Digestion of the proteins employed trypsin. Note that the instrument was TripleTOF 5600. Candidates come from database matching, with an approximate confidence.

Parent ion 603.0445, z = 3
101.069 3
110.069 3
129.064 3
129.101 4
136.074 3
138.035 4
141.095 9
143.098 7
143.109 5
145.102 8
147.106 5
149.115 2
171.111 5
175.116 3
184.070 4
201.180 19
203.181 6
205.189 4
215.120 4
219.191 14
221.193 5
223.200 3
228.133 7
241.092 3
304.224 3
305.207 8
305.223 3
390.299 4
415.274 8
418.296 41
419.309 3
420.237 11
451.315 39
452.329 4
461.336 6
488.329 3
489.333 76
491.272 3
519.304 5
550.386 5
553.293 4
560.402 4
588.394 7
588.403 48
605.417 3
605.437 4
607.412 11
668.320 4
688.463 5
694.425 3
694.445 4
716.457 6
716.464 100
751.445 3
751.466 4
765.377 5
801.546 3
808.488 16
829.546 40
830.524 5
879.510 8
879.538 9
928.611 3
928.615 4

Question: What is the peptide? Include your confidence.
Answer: [iTRAQ8plex]-LAVQLVAGGSGVK[iTRAQ8plex], probability 0.99

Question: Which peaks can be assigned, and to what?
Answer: {"129.06": "internal AG", "228.13": "internal VQ", "390.30": "a1", "418.30": "b1", "451.32": "y1", "461.34": "a2", "489.33": "b2", "550.39": "y2", "560.40": "a3", "588.40": "b3", "607.41": "y3", "688.46": "a4", "694.45": "y4", "716.46": "b4", "751.47": "y5", "801.55": "a5", "808.49": "y6", "829.55": "b5", "879.51": "y7", "928.61": "b6"}

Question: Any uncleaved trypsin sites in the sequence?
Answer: No missed cleavages.

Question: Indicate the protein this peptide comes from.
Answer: D-3-phosphoglycerate dehydrogenase (Ahy_B09g099960, A0A444XV99), residues 394 to 406 (not unique: other genes encoding it, 2).

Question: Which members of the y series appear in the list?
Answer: y1, y2, y3, y4, y5, y6 and y7.